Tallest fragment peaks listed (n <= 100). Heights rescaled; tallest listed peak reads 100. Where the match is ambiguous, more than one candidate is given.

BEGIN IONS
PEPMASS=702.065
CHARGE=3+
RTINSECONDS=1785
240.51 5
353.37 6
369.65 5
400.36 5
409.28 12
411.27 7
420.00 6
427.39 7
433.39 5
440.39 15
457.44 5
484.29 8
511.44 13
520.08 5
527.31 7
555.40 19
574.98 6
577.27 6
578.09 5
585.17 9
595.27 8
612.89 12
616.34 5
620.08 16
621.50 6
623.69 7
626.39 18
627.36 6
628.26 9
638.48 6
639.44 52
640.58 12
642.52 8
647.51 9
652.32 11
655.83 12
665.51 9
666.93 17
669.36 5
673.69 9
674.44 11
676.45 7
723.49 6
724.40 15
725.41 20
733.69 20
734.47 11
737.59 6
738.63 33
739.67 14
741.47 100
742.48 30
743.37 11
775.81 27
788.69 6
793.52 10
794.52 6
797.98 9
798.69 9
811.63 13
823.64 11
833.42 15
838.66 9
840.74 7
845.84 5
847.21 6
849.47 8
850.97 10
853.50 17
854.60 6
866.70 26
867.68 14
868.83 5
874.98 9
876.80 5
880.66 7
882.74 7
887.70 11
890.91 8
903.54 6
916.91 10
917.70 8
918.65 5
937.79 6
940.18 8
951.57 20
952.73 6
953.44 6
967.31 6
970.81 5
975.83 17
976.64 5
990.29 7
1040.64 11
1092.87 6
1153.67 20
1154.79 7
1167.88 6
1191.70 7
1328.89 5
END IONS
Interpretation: LLEQAWPLSEAQVQASVVK[+8.0142]
Reliability: 0.99
Alternatives: n/a
Elemental formula: C89[13C]6H154N22[15N]2O29; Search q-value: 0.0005; Source protein: Treacle protein (Tcof1, O08784); Residues: 1143-1161; Measured neutral mass: 2103.173 Da
Fragment matches: [(353.37, "y3"), (440.39, "y4"), (484.29, "b4"), (511.44, "y5"), (555.40, "b5"), (620.08, "b11++"), (621.50, "y6-H2O"), (639.44, "y6"), (640.58, "y6 iso1"), (723.49, "b6-H2O"), (724.40, "b6-NH3 or b13-H2O++"), (733.69, "b13++"), (738.63, "y7"), (739.67, "y7 iso1"), (741.47, "b6"), (742.48, "b6 iso1"), (775.81, "y14++"), (838.66, "b7"), (866.70, "y8"), (867.68, "y8 iso1"), (874.98, "y16++"), (951.57, "b8"), (952.73, "b8 iso1"), (975.83, "b18++"), (1153.67, "y11"), (1154.79, "y11 iso1")]

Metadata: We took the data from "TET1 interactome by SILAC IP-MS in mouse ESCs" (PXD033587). Sample source (organism): Mus musculus. Sample details: material: embryonic stem cells; silac mix: empty vector IP (light) vs Tet1 FLAG IP (heavy). The digesting enzyme was trypsin. Data were collected with CID fragmentation on LTQ Orbitrap Velos. Low-resolution MS/MS; allow 0.5 m/z on fragment masses.